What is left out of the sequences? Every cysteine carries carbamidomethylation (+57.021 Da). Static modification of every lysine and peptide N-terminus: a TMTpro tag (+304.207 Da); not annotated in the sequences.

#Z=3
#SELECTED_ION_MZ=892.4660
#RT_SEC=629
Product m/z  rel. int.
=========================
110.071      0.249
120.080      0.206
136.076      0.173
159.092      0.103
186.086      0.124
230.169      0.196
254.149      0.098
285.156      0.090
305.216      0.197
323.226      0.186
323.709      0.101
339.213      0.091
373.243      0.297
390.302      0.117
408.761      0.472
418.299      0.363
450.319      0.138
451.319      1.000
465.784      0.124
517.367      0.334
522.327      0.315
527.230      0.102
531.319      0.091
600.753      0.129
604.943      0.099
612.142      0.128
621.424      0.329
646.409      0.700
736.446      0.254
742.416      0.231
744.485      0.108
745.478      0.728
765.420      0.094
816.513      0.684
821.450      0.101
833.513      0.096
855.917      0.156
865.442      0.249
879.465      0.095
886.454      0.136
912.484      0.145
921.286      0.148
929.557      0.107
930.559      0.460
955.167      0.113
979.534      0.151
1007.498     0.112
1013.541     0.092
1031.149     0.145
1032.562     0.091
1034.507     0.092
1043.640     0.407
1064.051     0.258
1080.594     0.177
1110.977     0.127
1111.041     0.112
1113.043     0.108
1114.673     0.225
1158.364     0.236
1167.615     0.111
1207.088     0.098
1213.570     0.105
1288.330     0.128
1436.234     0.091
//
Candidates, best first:
1. LVEVANLACSM(+15.99)STNEDGIK: confident
Chemical formula: C100[13C]14H193N25[15N]4O39S2
Theoretical neutral mass: 2674.3803 Da
Mass error: -1.5 ppm
Bonds covered: 14 of 18
Species: Homo sapiens
Measured neutral mass: 2674.376 Da
Order not shown by the fragments: C9-M11, N14-E15, G17-I18
What each peak is: y1 at 451.319, y3 at 621.424, y4 at 736.446, y6 at 979.534, y7 at 1080.594, y8 at 1167.615, b1 at 418.299, b2 at 517.367, b3 at 646.409, b4 at 745.478, b5 at 816.513, b6 at 930.559, b7 at 1043.640, b8 at 1114.673, a1 at 390.302, prec-H2O(3+) at 886.454, internal AN at 186.086, internal VAN at 285.156, intact tag at 305.216

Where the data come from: Sample source (organism): Homo sapiens. Conditions of this sample: run type: fraction series; material: spinal cord tissue; extract: high-pH reversed-phase peptide fraction; fraction: 87. Proteins were digested with trypsin. Instrument: Orbitrap Astral; fragmentation: HCD.